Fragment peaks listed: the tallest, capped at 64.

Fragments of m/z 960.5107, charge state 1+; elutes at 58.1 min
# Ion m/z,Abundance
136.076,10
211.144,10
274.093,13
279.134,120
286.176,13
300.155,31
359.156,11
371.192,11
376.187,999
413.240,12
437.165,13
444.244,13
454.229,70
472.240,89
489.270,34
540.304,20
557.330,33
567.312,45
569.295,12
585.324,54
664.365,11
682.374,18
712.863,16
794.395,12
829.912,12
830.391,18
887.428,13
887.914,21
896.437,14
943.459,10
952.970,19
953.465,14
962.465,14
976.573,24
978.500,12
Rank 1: TAIGELPPY
Chance of being right: 99%
Formula: C45H69N9O14
Monoisotopic mass: 959.4964 Da
Share of listed intensity explained: 85%
Precursor neutral mass: 959.503 Da
Annotation:
imm Y: 136.076
internal LP: 211.144
y2: 279.134
b3: 286.176
internal IGE: 300.155
internal AIGE: 371.192
y3: 376.187
internal IGEL: 413.240
a5: 444.244
b5-H2O: 454.229
b5: 472.240
y4: 489.270
a6: 557.330
b6-H2O: 567.312
b6: 585.324
b7-H2O: 664.365
b7: 682.374

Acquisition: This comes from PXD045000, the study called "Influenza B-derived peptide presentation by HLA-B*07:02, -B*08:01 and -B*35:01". The sample under study is from Homo sapiens. The sample: strain: C1R.B*35:01; material: B-lymphoblastoid cells; genotype: transfected with HLA-B*35:01; treatment: uninfected; extract: HLA class I peptides immunopurified with W6/32 antibody; fraction: pool 8. Digestion protocol: none (no protease). Note that the instrument was Q Exactive.